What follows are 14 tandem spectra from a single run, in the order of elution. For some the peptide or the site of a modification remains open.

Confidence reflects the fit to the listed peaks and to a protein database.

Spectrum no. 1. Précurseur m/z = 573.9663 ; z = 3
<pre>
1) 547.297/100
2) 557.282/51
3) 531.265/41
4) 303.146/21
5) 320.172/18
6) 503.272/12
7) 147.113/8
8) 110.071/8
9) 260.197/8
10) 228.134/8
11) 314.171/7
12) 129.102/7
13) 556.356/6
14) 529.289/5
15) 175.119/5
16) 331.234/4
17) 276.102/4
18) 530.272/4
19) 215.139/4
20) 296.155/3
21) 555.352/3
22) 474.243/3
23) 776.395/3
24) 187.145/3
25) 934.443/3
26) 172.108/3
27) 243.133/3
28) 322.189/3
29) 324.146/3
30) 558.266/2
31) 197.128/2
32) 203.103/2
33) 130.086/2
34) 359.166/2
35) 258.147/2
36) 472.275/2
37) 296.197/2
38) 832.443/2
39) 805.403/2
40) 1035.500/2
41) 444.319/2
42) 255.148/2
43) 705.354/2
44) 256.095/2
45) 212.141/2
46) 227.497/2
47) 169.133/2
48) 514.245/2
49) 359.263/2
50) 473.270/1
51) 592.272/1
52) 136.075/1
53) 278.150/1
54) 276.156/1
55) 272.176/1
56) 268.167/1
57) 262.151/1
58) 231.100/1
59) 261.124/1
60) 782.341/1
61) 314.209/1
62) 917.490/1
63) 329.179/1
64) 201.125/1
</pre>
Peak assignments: 110.07 [H immonium]; 129.10 [y1-H2O]; 130.09 [y1-NH3]; 147.11 [y1]; 258.15 [y2-H2O]; 276.16 [y2]; 324.15 [b2]; 472.28 [y4]; 782.34 [b7]
Sequence: HWIGC(+57.02)GAHLSKPVEK selected as M+1
ID confidence: 70%
Not ruled out: something else (confidence 30%)

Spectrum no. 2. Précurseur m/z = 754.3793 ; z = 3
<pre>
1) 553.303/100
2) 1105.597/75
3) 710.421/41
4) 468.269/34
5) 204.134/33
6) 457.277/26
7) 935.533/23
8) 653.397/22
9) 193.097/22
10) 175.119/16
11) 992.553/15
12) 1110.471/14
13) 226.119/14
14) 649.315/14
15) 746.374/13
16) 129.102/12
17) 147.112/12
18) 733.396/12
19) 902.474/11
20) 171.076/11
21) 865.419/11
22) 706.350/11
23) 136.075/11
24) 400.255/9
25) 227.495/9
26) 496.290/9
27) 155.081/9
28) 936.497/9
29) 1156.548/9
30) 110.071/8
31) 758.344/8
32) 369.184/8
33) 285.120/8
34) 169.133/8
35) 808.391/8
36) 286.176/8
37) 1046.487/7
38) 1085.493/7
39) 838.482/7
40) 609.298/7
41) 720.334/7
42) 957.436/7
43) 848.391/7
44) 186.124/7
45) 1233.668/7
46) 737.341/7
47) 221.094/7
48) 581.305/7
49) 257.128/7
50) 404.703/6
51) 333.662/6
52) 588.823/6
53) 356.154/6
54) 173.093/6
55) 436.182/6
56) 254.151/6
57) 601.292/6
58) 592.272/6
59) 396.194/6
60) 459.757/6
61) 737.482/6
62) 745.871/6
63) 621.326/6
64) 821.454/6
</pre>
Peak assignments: 129.10 [y1-H2O]; 136.08 [Y immonium]; 147.11 [y1]; 155.08 [GP internal]; 171.08 [P(+15.99)G internal]; 186.12 [y2-H2O]; 193.10 [a2]; 204.13 [y2]; 221.09 [b2]; 226.12 [PQ internal]; 254.15 [GPV internal]; 285.12 [P(+15.99)GN internal]; 286.18 [y3-NH3]; 356.15 [P(+15.99)GNA internal]; 400.26 [y4]; 457.28 [y5]; 459.76 [y10-NH3²⁺]; 468.27 [y10²⁺]; 553.30 [y12²⁺]; 588.82 [y13²⁺]; 653.40 [y7]; 710.42 [y8]; 821.45 [y9-NH3]; 838.48 [y9]; 935.53 [y10]; 957.44 [b11]; 992.55 [y11]; 1085.49 [b13]; 1105.60 [y12]; 1156.55 [b14]; 1233.67 [y14]
Sequence: GYP(+15.99)GNAGPVGAAGAP(+15.99)GPQGPVGPVGK
ID confidence: 60%
Not ruled out: something else (confidence 40%)

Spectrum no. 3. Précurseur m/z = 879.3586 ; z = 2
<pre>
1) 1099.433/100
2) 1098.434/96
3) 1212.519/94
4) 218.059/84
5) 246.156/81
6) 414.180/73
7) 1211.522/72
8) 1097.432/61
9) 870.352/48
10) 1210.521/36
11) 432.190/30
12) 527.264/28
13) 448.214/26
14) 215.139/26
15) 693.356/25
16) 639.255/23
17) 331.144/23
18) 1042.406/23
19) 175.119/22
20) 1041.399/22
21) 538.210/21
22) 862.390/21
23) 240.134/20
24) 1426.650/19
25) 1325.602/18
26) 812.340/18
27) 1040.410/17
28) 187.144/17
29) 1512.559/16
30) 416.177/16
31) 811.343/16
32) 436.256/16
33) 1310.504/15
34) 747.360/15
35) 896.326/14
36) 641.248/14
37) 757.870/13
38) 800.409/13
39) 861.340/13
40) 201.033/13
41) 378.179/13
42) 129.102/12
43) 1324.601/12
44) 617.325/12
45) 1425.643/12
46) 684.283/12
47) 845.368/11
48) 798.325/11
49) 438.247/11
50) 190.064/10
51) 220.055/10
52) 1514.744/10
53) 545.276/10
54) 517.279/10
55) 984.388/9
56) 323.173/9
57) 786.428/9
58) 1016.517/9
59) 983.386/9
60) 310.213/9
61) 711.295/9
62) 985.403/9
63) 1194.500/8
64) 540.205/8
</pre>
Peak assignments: -
Sequence: no peptide assigned

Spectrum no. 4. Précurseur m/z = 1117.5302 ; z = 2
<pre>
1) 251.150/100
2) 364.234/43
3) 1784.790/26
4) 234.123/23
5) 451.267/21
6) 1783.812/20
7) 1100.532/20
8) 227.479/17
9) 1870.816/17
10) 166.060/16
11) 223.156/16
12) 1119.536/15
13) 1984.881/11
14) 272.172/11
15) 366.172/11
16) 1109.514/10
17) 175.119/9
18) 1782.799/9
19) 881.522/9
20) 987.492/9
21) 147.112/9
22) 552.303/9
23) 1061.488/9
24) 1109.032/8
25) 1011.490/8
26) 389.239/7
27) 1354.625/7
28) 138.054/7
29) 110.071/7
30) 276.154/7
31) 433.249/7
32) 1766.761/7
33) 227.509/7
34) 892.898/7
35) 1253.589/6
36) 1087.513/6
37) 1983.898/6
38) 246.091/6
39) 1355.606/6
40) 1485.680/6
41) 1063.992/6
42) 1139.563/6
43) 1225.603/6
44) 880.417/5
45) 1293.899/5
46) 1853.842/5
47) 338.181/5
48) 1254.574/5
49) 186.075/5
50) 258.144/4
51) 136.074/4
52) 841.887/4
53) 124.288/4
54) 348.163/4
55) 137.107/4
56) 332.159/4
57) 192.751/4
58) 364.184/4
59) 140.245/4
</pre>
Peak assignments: 110.07 [H immonium]; 136.07 [Y immonium]; 147.11 [y1]; 223.16 [a2]; 246.09 [NM internal]; 251.15 [b2]; 258.14 [y2-H2O]; 276.15 [y2]; 338.18 [HIS internal]; 364.23 [b3]; 389.24 [y3]; 433.25 [b4-H2O]; 451.27 [b4]; 552.30 [y4]; 841.89 [b15²⁺]; 1109.03 [prec-NH3²⁺]; 1253.59 [y10]; 1354.63 [y11]; 1485.68 [y12]; 1766.76 [y15-NH3]; 1783.81 [y15]; 1870.82 [y16]; 1983.90 [y17]
Sequence: LHISPSNMTNQN(+0.98)TNEYLEK
ID confidence: 25%
Not ruled out: LHISPSNMTN(+0.98)QNTNEYLEK (confidence 25%); LHISPSNMTNQNTN(+0.98)EYLEK (confidence 25%); LHISPSNMTNQ(+0.98)NTNEYLEK (confidence 15%); something else (confidence 10%)

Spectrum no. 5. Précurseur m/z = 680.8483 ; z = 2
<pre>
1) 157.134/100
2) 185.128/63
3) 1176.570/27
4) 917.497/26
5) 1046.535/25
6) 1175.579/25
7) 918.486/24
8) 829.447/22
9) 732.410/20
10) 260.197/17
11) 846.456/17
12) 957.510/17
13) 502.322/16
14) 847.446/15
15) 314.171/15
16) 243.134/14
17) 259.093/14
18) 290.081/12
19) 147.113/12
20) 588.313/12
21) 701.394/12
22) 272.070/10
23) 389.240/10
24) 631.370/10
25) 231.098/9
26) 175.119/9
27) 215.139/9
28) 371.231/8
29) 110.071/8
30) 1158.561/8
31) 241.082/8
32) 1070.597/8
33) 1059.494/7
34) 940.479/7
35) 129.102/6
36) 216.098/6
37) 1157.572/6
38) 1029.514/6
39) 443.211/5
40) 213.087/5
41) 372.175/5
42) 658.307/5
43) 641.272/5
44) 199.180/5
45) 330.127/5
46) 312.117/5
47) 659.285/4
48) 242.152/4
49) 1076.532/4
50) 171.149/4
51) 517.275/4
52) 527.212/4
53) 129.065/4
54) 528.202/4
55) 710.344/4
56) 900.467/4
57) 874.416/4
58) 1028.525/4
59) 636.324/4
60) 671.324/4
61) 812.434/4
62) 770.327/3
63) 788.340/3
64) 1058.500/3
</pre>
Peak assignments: 129.10 [y1-H2O]; 147.11 [y1]; 157.13 [a2]; 185.13 [b2]; 213.09 [TE-H2O internal]; 215.14 [LE-CO internal]; 216.10 [NT internal]; 231.10 [TE internal]; 241.08 [EE-H2O internal]; 243.13 [LE internal]; 259.09 [EE internal]; 260.20 [y2]; 312.12 [EEA-H2O internal]; 314.17 [b3]; 330.13 [EEA internal]; 371.23 [y3-H2O]; 372.18 [LEE internal]; 389.24 [y3]; 443.21 [b4]; 502.32 [y4]; 631.37 [y5]; 636.32 [y11-NH3²⁺]; 732.41 [y6]; 846.46 [y7]; 900.47 [y8-NH3]; 917.50 [y8]; 1028.53 [y9-H2O]; 1029.51 [y9-NH3]; 1046.54 [y9]; 1157.57 [y10-H2O]; 1158.56 [y10-NH3]; 1175.58 [y10]
Sequence: ALEEANTELELK selected as M+1
ID confidence: 90%

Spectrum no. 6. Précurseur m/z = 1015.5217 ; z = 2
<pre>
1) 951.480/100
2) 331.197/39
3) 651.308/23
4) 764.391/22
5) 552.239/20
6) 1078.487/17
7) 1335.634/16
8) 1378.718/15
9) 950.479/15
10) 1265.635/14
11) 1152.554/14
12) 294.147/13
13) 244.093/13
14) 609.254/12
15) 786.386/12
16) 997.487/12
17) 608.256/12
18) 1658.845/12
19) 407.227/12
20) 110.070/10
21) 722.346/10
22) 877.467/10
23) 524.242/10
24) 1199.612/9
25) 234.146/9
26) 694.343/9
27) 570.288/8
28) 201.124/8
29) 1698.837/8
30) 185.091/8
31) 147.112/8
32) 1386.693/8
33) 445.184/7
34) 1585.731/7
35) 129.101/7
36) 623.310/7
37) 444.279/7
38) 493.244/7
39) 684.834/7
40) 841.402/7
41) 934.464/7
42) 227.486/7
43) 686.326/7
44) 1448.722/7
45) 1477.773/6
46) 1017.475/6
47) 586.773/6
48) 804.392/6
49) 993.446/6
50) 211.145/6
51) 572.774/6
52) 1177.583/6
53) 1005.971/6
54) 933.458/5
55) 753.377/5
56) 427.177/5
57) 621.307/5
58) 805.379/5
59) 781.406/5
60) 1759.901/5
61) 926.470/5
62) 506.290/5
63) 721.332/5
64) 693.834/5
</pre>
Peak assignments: 110.07 [H immonium]; 129.10 [y1-H2O]; 147.11 [y1]; 234.15 [y2]; 331.20 [y3]; 444.28 [y4]; 524.24 [a5]; 552.24 [b5]; 623.31 [a6]; 651.31 [b6]; 764.39 [b7]; 877.47 [b8]; 1152.55 [y11]; 1265.64 [y12]; 1378.72 [y13]; 1477.77 [y14]; 1585.73 [b15]; 1698.84 [b16]
Sequence: IADDHVILSSSSSC(+57.02)LLPSK selected as M+1
ID confidence: 90%

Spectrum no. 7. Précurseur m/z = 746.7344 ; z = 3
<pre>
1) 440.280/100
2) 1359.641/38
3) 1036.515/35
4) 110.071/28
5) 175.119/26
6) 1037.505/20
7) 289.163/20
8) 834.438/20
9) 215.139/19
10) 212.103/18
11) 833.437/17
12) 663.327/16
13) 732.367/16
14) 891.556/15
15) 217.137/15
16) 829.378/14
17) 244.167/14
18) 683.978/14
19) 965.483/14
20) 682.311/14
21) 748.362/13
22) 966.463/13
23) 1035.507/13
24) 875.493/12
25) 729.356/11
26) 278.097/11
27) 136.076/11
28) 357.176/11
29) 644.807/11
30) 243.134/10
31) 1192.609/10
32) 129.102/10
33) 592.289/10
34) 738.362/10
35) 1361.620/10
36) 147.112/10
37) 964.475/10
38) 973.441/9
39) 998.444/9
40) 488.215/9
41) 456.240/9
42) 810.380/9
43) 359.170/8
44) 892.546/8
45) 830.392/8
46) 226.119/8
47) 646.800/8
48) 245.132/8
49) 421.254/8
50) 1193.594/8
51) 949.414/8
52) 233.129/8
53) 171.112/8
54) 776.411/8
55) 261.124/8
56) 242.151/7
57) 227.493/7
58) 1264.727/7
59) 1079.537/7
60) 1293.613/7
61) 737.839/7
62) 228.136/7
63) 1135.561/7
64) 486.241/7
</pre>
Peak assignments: 110.07 [H immonium]; 129.10 [y1-H2O]; 136.08 [Y immonium]; 147.11 [y1]; 212.10 [b2]; 244.17 [y2]; 359.17 [b3]; 488.22 [b4]; 682.31 [b6]; 810.38 [b7]; 875.49 [y15²⁺]; 891.56 [y8]; 973.44 [b8]; 1037.51 [b18-NH3²⁺]; 1264.73 [y11]
Sequence: PNFEPPQYPYIPAHITKPK selected as M+1
ID confidence: 85%
Not ruled out: something else (confidence 15%)

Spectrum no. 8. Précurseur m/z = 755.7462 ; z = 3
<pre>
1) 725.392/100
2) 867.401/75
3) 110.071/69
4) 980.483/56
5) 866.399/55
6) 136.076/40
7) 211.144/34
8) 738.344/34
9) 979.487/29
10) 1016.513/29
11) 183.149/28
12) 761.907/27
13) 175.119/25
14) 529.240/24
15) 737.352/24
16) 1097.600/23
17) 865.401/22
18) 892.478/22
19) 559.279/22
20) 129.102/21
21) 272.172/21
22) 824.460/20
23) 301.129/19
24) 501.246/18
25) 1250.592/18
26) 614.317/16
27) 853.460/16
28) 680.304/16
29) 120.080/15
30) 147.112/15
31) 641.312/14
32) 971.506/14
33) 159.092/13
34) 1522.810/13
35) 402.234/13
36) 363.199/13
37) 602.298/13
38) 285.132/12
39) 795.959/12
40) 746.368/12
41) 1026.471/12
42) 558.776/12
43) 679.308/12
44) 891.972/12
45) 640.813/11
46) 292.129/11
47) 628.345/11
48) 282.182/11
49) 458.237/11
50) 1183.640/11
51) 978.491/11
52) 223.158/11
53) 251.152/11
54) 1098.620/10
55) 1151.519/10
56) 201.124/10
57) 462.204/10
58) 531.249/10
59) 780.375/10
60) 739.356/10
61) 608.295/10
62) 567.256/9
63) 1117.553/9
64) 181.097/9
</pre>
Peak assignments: 129.10 [y1-H2O]; 136.08 [Y immonium]; 147.11 [y1]; 183.15 [a2]; 211.14 [b2]; 402.23 [y4]; 614.32 [y6]; 761.91 [y15²⁺]; 824.46 [y8]; 891.97 [y17²⁺]; 892.48 [y17²⁺ 13C]; 1183.64 [y12]; 1522.81 [y15]
Sequence: LPLASPYPLEGSSKPLPDGPTK selected as M+1
ID confidence: 90%

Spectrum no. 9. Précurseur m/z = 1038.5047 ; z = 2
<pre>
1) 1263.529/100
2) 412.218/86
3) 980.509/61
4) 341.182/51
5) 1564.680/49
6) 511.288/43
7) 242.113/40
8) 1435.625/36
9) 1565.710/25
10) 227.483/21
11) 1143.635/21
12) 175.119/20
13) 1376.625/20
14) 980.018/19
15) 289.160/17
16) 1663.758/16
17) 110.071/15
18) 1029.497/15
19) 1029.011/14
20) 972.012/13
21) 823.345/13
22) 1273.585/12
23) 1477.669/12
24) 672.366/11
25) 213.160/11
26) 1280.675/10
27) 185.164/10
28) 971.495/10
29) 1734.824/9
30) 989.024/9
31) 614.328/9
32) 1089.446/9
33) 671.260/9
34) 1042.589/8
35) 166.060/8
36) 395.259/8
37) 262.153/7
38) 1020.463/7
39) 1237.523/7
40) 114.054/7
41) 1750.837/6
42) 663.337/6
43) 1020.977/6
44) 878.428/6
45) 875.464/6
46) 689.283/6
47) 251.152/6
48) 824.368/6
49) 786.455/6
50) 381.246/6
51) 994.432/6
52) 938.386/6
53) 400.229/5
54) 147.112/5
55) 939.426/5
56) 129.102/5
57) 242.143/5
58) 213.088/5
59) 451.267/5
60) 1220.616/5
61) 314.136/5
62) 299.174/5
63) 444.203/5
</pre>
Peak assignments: 175.12 [y1]; 185.16 [a2]; 213.16 [b2]; 289.16 [y2]; 314.14 [PTD internal]; 395.26 [b4-H2O]; 614.33 [y5]; 994.43 [y8]; 1029.50 [prec-H2O²⁺]; 1237.52 [y10]; 1435.63 [y12]; 1564.68 [y13]; 1663.76 [y14]
Sequence: VLLSVEPTDQGC(+57.02)YPLN(+0.98)NR
ID confidence: 85%
Not ruled out: VLLSVEPTDQGC(+57.02)YPLNN(+0.98)R (confidence 10%)

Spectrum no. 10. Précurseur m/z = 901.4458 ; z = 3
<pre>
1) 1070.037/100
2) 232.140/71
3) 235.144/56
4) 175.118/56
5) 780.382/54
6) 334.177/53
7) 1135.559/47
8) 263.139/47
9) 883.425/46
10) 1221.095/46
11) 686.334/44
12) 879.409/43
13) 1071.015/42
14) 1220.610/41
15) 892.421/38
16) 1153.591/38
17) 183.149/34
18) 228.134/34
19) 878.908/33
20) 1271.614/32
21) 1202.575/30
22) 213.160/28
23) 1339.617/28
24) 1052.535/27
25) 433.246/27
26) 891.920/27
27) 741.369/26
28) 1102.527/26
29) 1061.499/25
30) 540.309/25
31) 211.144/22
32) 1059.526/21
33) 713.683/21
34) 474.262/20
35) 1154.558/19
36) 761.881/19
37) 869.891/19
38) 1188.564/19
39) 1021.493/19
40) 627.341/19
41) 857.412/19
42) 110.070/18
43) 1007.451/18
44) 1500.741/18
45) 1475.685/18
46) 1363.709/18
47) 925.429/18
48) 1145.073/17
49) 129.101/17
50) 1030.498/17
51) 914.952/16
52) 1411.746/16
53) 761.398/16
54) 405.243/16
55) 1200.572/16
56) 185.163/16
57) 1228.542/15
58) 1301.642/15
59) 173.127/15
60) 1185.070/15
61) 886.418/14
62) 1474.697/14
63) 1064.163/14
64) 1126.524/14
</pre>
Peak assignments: -
Sequence: not identified

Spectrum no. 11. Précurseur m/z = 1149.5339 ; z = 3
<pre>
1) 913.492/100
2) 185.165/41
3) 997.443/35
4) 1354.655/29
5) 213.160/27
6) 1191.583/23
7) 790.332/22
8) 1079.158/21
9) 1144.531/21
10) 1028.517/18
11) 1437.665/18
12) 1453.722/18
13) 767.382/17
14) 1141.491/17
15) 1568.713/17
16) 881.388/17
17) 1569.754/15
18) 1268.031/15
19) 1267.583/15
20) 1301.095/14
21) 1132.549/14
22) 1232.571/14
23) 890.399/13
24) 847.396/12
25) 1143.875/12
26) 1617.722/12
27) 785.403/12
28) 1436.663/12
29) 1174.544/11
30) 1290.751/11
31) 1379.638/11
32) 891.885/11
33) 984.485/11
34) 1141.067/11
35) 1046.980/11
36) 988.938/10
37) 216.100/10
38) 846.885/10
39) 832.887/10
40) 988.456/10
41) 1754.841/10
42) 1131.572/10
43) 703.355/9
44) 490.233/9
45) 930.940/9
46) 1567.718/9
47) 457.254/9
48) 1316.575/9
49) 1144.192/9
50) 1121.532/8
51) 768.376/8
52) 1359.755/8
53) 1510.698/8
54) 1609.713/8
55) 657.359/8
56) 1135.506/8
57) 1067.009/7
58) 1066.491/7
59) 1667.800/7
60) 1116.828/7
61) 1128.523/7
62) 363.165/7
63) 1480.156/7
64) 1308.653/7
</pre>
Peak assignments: 185.17 [a2]; 213.16 [b2]; 216.10 [TN internal]; 363.17 [TNF internal]; 457.25 [y8²⁺]; 490.23 [y4]; 703.36 [y6]; 790.33 [b14²⁺]; 846.89 [b15²⁺]; 881.39 [b16-H2O²⁺]; 890.40 [b16²⁺]; 913.49 [y8]; 930.94 [b17-H2O²⁺]; 984.49 [b9]; 988.46 [b18-H2O²⁺]; 988.94 [b18-NH3²⁺]; 997.44 [b18²⁺]; 1028.52 [y9]; 1046.98 [b19²⁺]; 1128.52 [b20²⁺]; 1143.88 [prec-NH3³⁺]; 1174.54 [y20²⁺]; 1191.58 [y10]; 1354.66 [y11]; 1379.64 [y24²⁺]; 1436.66 [y25²⁺]; 1453.72 [y12]; 1568.71 [y13]; 1617.72 [y28²⁺]; 1667.80 [y14]; 1754.84 [y15]
Sequence: VITNFNSAHDTDQNLSVDVYYDPLGRPMDK plus a sodium ion in place of a proton (+21.982 Da), site not determined
ID confidence: 90%

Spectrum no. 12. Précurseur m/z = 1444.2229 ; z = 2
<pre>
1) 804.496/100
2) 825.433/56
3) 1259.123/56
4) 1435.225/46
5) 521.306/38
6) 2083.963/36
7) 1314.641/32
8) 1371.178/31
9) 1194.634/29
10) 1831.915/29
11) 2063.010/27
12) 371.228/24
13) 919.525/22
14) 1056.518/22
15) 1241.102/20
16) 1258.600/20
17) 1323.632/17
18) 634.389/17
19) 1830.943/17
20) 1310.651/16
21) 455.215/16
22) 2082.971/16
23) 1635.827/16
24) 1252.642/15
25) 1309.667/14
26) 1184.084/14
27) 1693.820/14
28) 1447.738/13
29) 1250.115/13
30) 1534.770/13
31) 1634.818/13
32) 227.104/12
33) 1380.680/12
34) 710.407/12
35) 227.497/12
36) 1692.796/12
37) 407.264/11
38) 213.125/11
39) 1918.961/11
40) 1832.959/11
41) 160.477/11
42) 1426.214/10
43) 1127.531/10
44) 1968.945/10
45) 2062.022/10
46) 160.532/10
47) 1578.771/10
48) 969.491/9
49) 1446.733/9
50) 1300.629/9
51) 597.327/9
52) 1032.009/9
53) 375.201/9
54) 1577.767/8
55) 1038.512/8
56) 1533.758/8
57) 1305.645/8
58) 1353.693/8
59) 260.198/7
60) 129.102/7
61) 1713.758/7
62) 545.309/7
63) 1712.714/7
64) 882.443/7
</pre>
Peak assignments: 129.10 [y1-H2O]; 227.10 [EP internal]; 260.20 [y2]; 371.23 [b3]; 375.20 [INF internal]; 407.26 [y3]; 455.22 [PELD internal]; 521.31 [y4]; 597.33 [b5]; 634.39 [y5]; 710.41 [b6]; 804.50 [y7]; 825.43 [b7]; 882.44 [b8]; 919.53 [y8]; 969.49 [b9]; 1038.51 [b10-H2O]; 1056.52 [b10]; 1194.63 [y11]; 1250.12 [y24-NH3²⁺]; 1252.64 [b12]; 1258.60 [y24²⁺]; 1309.67 [y12]; 1314.64 [y25-NH3²⁺]; 1353.69 [b13]; 1371.18 [y26-NH3²⁺]; 1435.23 [prec-NH3²⁺]; 1446.73 [y13]; 1447.74 [y13 13C]; 1533.76 [y14]; 1534.77 [y14 13C]; 1577.77 [b15]; 1578.77 [b15 13C]; 1634.82 [y15]; 1635.83 [y15 13C]; 1692.80 [b16]; 1830.94 [y17]; 2062.02 [y20]; 2063.01 [y20 13C]; 2082.97 [b20]; 2083.96 [b20 13C]
Sequence: KIEPELDGSSPVTSHDSSTN(+0.98)GLINFIK selected as M+1
ID confidence: 90%

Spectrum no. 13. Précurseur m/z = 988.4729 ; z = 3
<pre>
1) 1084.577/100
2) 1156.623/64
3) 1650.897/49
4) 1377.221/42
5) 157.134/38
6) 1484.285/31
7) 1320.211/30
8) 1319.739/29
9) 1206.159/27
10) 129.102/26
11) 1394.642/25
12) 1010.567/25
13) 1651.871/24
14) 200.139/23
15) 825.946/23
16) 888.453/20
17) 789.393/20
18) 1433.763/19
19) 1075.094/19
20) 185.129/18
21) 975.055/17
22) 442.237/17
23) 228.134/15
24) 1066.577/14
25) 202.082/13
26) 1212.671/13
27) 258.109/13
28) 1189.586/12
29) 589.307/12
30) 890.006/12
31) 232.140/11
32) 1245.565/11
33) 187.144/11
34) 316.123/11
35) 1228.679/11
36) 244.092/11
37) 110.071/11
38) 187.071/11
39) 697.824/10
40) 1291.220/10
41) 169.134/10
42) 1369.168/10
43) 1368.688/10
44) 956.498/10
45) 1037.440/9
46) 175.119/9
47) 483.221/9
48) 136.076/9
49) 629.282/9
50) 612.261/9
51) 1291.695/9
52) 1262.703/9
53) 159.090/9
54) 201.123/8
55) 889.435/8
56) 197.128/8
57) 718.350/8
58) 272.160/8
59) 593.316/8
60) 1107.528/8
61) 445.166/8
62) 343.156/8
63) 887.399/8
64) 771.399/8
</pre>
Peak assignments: 110.07 [H immonium]; 136.08 [Y immonium]; 175.12 [y1]; 200.14 [a2]; 228.13 [b2]; 232.14 [y2]; 697.82 [y11²⁺]; 887.40 [b7]; 1037.44 [y8]; 1107.53 [y18²⁺]; 1245.57 [b10]; 1394.64 [y11]
Sequence: NIMDLYHQTEPVKPFLFYHDQN(+0.98)GR
ID confidence: 75%
Not ruled out: NIMDLYHQTEPVKPFLFYHDQ(+0.98)NGR (confidence 5%); something else (confidence 20%)

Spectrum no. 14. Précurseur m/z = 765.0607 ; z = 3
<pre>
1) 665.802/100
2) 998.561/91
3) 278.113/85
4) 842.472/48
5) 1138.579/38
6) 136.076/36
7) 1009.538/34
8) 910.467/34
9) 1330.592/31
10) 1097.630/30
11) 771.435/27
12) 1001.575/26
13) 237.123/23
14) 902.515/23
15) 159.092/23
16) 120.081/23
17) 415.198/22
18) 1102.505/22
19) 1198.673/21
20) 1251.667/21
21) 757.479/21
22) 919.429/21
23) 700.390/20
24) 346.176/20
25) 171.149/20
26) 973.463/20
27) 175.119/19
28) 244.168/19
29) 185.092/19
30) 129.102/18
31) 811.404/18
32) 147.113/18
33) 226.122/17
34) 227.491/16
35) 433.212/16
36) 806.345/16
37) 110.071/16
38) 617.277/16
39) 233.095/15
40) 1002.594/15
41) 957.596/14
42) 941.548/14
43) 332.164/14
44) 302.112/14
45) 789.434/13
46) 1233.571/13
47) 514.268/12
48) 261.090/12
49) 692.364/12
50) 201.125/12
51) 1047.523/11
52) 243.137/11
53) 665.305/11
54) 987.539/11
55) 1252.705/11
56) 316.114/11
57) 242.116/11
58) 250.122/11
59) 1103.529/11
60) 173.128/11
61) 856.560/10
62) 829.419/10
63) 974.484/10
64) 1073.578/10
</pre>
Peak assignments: 110.07 [H immonium]; 120.08 [F immonium]; 129.10 [y1-H2O]; 136.08 [Y immonium]; 147.11 [y1]; 237.12 [a2]; 757.48 [y7]; 806.35 [b7]; 919.43 [b8]; 957.60 [y9]
Sequence: TYFAHDALQQC(+57.02)TVGDIVLLK selected as M+1
ID confidence: 75%
Not ruled out: something else (confidence 25%)

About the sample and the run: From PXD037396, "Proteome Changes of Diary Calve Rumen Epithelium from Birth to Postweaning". Sample origin: Bos taurus. For digestion, trypsin was used. Instrument: Q Exactive HF (fragmentation by HCD).